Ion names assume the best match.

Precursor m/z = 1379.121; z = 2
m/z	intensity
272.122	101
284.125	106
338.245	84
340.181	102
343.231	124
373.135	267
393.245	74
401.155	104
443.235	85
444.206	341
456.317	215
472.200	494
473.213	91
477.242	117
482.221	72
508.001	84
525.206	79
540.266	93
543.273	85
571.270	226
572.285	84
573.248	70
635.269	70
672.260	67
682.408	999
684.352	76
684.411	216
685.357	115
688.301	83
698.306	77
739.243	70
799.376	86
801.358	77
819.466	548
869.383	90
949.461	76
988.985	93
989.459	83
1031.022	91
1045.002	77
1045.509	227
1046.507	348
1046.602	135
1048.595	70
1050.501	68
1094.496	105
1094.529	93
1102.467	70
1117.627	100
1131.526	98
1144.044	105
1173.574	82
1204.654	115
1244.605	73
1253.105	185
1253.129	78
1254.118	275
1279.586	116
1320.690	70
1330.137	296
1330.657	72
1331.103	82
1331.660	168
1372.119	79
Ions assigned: 343.23 is y3; 456.32 is y4; 682.41 is y6; 819.47 is y7; 1046.60 is y9; 1117.63 is y10; 1204.65 is y11; 373.14 is b4; 472.20 is b5; 571.27 is b6; 684.35 is b7; 799.38 is b8; 1045.00 is y19-H3PO4^2; 1094.53 is y20-H3PO4^2; 1102.47 is b21-H3PO4^2; 444.21 is a5; 543.27 is a6; 1330.14 is parent-H3PO4^2; 272.12 is int(DGV); 477.24 is int(HPEL)
Putative IDs:
1) AEDGVVLDS(ph)EDEVDSAVQHPELPVK (more likely than not, 75%)
2) AEDGVVLDSEDEVDS(ph)AVQHPELPVK (less likely, 20%)
The fragments leave the site open.
Protein match: Testis-expressed protein 2 (TEX2, Q8IWB9)

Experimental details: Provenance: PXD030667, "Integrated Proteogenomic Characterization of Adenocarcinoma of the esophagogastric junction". Sample organism: Homo sapiens. Proteins were subjected to digestion with trypsin. What were the spectra measured on? autoflex.